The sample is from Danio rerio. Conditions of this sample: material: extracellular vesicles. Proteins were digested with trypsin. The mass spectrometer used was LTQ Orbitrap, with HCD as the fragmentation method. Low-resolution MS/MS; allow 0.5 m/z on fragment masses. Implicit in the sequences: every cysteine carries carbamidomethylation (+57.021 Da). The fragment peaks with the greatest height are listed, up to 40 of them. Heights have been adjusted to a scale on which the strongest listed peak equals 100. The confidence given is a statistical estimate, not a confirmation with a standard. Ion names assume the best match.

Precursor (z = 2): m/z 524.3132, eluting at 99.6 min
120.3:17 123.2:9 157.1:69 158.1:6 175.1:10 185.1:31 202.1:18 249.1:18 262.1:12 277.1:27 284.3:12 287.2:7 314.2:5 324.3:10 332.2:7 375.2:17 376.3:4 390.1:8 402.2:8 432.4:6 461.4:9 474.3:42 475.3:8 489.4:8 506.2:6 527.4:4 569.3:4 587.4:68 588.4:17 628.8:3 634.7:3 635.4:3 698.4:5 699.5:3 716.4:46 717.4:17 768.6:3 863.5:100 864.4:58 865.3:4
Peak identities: y1 +R = 175.1; y2 +S = 262.1; y3 +L = 375.2; y4 +V = 474.3; y5 +I = 587.4; y6 +E = 716.4; y7 +F = 863.5; y7^2+ = 432.4; b2 +AI = 185.1; b3 +F = 332.2; b4 +E = 461.4; y5-18 = 569.3; y6-18 = 698.4; b3-18 = 314.2; b7-18 = 768.6; a2 = 157.1; imm F = 120.3; y3 iso1 = 376.3; y4 iso1 = 475.3; y5 iso1 = 588.4; y6-18 iso1 = 699.5; y6 iso1 = 717.4; y7 iso1 = 864.4
Possible sequences:
  AIFEIVLSR [0.99]
PTMs: none
Elemental formula: C49H82N12O13
Calculated monoisotopic mass: 1046.6124 Da
Error: -0.6 ppm
Matched intensity: 79%
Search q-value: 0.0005
Protein: Activating signal cointegrator 1 complex subunit 3 (snrnp200, B0S754)
Residues: 1091-1099
Protein's organism: Danio rerio
Observed mass: 1046.612 Da